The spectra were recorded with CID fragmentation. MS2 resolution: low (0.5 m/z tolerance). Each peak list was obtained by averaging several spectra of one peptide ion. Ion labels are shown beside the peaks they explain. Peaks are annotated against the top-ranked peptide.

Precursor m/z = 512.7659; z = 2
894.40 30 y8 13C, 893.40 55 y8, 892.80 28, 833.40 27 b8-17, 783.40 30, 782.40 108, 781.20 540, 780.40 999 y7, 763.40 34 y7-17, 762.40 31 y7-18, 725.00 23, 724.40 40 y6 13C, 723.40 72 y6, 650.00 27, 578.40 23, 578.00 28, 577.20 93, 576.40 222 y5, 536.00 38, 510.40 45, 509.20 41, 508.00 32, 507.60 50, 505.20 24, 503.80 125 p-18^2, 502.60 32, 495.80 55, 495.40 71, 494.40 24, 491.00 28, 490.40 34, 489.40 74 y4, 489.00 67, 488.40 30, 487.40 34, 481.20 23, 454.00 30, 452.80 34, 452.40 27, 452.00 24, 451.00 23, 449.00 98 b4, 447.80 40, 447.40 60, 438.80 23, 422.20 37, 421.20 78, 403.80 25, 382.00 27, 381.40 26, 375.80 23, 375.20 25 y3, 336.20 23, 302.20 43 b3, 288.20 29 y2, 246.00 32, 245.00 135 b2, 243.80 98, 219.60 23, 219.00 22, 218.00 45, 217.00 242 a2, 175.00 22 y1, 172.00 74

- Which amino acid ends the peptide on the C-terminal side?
  Arginine (R)

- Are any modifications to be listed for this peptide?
  No, none.

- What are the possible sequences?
  MIGFSNSIR
Posterior probability: 0.99

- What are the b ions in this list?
  b2, b3 and b4.